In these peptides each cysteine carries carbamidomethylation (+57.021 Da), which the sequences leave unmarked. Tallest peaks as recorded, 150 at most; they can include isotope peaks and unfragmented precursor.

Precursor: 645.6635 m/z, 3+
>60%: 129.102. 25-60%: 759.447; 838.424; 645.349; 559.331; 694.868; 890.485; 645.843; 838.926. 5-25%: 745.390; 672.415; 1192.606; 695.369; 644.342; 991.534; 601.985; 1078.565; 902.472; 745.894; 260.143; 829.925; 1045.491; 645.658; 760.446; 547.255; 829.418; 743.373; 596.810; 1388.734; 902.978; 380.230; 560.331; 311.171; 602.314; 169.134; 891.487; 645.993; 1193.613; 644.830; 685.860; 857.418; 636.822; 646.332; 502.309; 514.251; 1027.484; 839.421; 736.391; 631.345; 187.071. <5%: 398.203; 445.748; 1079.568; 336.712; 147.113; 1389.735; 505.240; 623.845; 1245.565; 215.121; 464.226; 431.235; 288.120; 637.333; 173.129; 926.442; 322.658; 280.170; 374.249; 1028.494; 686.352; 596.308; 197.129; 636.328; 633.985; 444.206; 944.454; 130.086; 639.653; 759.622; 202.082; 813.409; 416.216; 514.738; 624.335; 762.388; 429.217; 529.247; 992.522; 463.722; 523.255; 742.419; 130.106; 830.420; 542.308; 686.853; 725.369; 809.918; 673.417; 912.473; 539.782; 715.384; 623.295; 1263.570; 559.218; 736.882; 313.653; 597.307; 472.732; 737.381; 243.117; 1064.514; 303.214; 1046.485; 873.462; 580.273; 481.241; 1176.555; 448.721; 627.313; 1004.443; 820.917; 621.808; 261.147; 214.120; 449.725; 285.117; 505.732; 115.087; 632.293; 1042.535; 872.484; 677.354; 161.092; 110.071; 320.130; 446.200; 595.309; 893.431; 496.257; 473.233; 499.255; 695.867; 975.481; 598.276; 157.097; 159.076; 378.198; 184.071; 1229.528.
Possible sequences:
1. MKGETPVNSTMSIGQARK, 99%
Precursor mass error: -1.4 ppm | Share of listed intensity explained: 78% | Backbone bonds with an ion: 17 of 17 | Source protein: Guanine nucleotide-binding protein G(I)/G(S)/G(O) subunit gamma-3 (GNG3, P63215) | Organism: Homo sapiens | Observed mass: 1933.969 Da
Annotated peaks: y1-H2O (129.102), y1-NH3 (130.086), y1-H2O+i (130.106), y1 (147.113), int. GE-CO (159.076), int. PV-CO (169.134), int. NS-H2O (184.071), int. GE (187.071), int. PV (197.129), int. NS (202.082), int. VN (214.120), b2-NH3 (243.117), b2 (260.143), b2+i (261.147), y5(2+) (280.170), int. GET (288.120), y2 (303.214), int. PVN (311.171), b6-H2O(2+) (313.653), int. STM (320.130), b6(2+) (322.658), y6(2+) (336.712), y3 (374.249), y7(2+) (380.230), int. PVNS (398.203), int. KGET (416.216), b8(2+) (429.217), y8(2+) (445.748), b9-H2O(2+) (463.722), b9(2+) (472.732), b9(2+)+i (473.233), int. PVNST (499.255), y4 (502.309), b10-H2O(2+) (514.251), b10-NH3(2+) (514.738), b10(2+) (523.255), b5-H2O (529.247), y10(2+) (539.782), y5-NH3 (542.308), b5 (547.255), y5 (559.331), y5+i (560.331), y11(2+) (596.810), y11(2+)+i (597.307), y17(3+) (601.985), y17(3+)+i (602.314), b12(2+) (632.293), y12-H2O(2+) (637.333), precursor-H2O(3+) (639.653), y6 (672.415), y6+i (673.417), y13-H2O(2+) (685.860), y13-NH3(2+) (686.352), y13-NH3(2+)+i (686.853), y13(2+) (694.868), y13(2+)+i (695.369), y13(2+)+2i (695.867), a7 (715.384), b7-H2O (725.369), y14-H2O(2+) (736.391), y14-NH3(2+) (736.882), y14-NH3(2+)+i (737.381), y7-NH3 (742.419), b7 (743.373), y14(2+) (745.390), y14(2+)+i (745.894), y7 (759.447), y7+i (760.446), y15(2+) (809.918), y16-H2O(2+) (829.418), y16-H2O(2+)+i (829.925), y16-H2O(2+)+2i (830.420), y16(2+) (838.424), y16(2+)+i (838.926), y16(2+)+2i (839.421), b8 (857.418), y8-H2O (872.484), y8-NH3 (873.462), y8 (890.485), y8+i (891.487), y17(2+) (902.472), y17(2+)+i (902.978), b9-H2O (926.442), b9 (944.454), y9 (991.534), b10-H2O (1027.484), b10-H2O+i (1028.494), b10 (1045.491), b10+i (1046.485), y10 (1078.565), y10+i (1079.568), y11 (1192.606), y11+i (1193.613), b12-H2O (1245.565), b12 (1263.570), y13 (1388.734), y13+i (1389.735)

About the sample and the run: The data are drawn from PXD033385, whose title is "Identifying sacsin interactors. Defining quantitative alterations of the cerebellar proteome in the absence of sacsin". The study's record names Homo sapiens and Mus musculus. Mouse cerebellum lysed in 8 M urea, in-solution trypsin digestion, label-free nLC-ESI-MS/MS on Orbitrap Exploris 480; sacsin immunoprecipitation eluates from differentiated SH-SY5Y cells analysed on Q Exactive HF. The sample: strain: C57BL/6; material: cerebellum; genotype: Sacs knockout; extract: whole tissue lysate (8 M urea); method: Orbitrap Exploris 480. Digestion was done with trypsin. Tandem mass spectra were obtained by HCD.